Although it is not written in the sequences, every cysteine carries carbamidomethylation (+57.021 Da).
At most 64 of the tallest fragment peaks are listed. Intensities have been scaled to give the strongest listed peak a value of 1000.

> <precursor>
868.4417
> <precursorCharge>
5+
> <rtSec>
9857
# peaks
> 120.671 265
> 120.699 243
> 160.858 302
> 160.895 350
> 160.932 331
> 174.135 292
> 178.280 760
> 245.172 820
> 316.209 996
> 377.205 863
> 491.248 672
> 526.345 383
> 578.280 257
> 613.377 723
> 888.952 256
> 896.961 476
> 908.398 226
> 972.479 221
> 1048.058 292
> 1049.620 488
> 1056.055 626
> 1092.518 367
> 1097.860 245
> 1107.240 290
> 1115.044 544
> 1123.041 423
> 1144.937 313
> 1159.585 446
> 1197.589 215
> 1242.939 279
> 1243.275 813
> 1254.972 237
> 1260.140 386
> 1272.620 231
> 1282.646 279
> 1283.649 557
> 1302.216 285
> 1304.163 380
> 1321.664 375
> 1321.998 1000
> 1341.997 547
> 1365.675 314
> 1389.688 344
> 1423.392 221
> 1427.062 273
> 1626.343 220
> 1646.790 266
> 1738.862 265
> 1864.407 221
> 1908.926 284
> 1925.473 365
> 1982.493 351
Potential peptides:
* RAALPSHVVTMLDNFPTNLHPM(ox)SQLSAAITALNSESNFAR: 55%
* RAALPSHVVTM(ox)LDNFPTNLHPMSQLSAAITALNSESNFAR: 35%
Source protein: Citrate synthase, mitochondrial (Cs, Q9CZU6); Residues: 144-183
Assigned peaks, taking the likeliest candidate: 174.14 = c1 | 245.17 = c2 | 316.21 = c3 | 377.21 = z3 | 491.25 = z4 | 526.35 = c5 | 578.28 = z5 | 613.38 = c6 | 888.95 = z17 2+ | 908.40 = z8 | 1048.06 = c19 2+ | 1049.62 = c10 | 1092.52 = z10 | 1123.04 = z21 2+ | 1242.94 = z34 3+ | 1243.28 = z34 3+ M+1 | 1283.65 = c36 3+ | 1321.66 = c37 3+ | 1322.00 = c37 3+ M+1 | 1342.00 = z37 3+ | 1365.68 = z38 3+

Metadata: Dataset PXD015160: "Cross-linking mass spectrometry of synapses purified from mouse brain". Sample origin: Mus musculus. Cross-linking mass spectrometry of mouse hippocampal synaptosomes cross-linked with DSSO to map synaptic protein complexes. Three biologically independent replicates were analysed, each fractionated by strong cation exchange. Conditions of this sample: material: hippocampal synaptosomes; treatment: DSSO cross-linking. Proteolysis was carried out with trypsin. Measured on LTQ Orbitrap (ETD).